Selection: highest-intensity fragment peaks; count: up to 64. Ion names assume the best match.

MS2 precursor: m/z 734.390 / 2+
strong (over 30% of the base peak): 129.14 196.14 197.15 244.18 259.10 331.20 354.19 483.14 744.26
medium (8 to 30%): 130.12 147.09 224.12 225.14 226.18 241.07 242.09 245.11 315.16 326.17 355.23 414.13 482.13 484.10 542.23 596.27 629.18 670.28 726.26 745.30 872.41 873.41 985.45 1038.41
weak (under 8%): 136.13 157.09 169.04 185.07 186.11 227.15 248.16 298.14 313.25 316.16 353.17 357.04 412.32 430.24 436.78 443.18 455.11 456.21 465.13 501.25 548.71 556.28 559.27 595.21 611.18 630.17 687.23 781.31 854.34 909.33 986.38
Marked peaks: 147.09 = y1, 244.18 = y2, 331.20 = y3, 430.24 = y4, 559.27 = y5, 744.26 = y7, 872.41 = y8, 436.78 = y8++, 985.45 = y9, 225.14 = b2, 354.19 = b3, 483.14 = b4, 596.27 = b5, 781.31 = b7, 909.33 = b8, 1038.41 = b9, 129.14 = y1-H2O, 313.25 = y3-H2O, 412.32 = y4-H2O, 542.23 = y5-NH3, 670.28 = y6-NH3, 465.13 = b4-H2O, 197.15 = a2, 326.17 = a3, 455.11 = a4, 355.23 = b3 M+1, 484.10 = b4 M+1, 745.30 = y7 M+1, 873.41 = y8 M+1, 986.38 = y9 M+1
Proposed peptide: [Ammonia-loss]-QIEELKGQEVSPK (confidence 0.99)
Modifications: ammonia loss on the N-terminus | Bonds covered: 11 of 12 | From protein: Ubiquitin carboxyl-terminal hydrolase isozyme L1 (Uchl1, Q9R0P9) | Position in protein: 66-78 | Species: Mus musculus | Precursor neutral mass: 1466.765 Da | Residues whose order the peaks leave open: Q1-I2

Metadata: Sample: Mus musculus. Sample conditions: material: spinal cord lysate; extract: SDS-PAGE gel slice, in-gel trypsin digest. Data acquired on Orbitrap Fusion Lumos. The fragment scans are low resolution (about ±0.5 m/z).